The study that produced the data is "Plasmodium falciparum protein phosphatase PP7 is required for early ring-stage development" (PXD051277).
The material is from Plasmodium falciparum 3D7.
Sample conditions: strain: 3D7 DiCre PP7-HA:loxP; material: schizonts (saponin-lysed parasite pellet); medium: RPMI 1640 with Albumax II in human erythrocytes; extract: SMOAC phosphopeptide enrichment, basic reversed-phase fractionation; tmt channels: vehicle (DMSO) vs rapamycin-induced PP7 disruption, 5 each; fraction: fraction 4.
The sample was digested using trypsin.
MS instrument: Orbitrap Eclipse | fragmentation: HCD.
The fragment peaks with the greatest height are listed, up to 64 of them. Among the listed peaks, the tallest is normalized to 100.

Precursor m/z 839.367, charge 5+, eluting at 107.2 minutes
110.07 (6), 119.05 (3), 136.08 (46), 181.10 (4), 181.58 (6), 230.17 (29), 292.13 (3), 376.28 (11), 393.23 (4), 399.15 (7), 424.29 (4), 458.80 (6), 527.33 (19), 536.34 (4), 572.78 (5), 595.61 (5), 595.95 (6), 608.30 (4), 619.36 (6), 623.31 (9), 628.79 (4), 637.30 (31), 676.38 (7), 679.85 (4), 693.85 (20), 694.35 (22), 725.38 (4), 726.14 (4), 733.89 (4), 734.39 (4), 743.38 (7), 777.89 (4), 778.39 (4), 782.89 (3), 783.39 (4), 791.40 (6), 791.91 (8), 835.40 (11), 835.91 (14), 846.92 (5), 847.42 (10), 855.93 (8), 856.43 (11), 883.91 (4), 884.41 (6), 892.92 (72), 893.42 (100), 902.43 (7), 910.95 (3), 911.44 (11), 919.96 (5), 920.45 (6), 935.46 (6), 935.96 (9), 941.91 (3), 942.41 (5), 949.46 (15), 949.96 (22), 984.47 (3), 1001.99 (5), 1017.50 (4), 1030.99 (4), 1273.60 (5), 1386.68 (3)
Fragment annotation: no ion series assigned
First choice: no peptide assigned
Neutral mass: 4191.799 Da